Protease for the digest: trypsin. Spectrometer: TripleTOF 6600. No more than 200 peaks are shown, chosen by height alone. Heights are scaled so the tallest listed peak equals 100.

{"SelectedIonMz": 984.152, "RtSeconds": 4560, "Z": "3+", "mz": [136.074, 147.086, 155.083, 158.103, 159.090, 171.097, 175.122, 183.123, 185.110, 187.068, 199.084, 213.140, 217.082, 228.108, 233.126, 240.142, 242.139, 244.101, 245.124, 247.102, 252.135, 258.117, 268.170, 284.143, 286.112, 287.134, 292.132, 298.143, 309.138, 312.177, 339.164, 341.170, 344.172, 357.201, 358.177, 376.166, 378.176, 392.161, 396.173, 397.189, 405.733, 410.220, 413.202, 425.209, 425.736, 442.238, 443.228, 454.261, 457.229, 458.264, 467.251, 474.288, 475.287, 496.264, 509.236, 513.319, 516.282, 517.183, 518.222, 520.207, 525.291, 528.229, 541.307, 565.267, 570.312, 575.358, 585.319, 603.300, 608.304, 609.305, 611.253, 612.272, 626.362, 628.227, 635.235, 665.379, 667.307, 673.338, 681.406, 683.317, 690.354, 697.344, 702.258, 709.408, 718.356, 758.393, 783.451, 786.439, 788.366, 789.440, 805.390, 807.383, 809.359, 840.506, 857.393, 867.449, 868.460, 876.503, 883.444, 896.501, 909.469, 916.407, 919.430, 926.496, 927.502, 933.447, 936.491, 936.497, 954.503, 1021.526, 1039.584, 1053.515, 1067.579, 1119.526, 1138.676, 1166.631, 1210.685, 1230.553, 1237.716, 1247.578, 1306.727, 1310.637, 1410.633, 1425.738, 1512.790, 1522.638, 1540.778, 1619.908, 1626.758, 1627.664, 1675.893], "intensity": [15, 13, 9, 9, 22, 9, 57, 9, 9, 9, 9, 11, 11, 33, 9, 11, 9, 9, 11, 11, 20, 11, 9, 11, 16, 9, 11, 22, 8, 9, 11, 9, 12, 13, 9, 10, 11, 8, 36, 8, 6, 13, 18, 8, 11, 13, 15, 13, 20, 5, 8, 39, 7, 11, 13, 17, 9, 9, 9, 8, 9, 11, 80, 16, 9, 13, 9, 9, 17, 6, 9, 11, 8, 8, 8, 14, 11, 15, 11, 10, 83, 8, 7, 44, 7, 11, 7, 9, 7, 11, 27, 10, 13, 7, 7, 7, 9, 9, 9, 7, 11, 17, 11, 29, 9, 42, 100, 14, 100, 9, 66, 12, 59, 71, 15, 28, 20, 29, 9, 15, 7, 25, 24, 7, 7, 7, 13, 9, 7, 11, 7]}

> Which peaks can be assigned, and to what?
136.07 immonium Y
159.09 immonium W
175.12 y1
217.08 int. SE
405.73 b8(2+)
474.29 y3
475.29 y3 iso1
525.29 b11-18(2+)
541.31 b5
585.32 y4-18
673.34 y5-17
681.41 a7
690.35 y5
709.41 b7
788.37 y6-17
805.39 y6
857.39 y13(2+)
916.41 y7-17
933.45 y7
936.49 b10-18
954.50 b10
1039.58 a11
1067.58 b11
1119.53 y8
1166.63 b12
1230.55 y9-17
1247.58 y9
1306.73 b14-18
1410.63 y10
1522.64 y11-17
1540.78 b16

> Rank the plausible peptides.
RAELAPATGSIVASSEYQWQDSEWLR 99%

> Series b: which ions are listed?
b5, b7, b8, b10, b11, b12 and b16.

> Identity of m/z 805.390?
The peak at m/z 805.390 is y6: the last 6 residues (DSEWLR), charge 1+.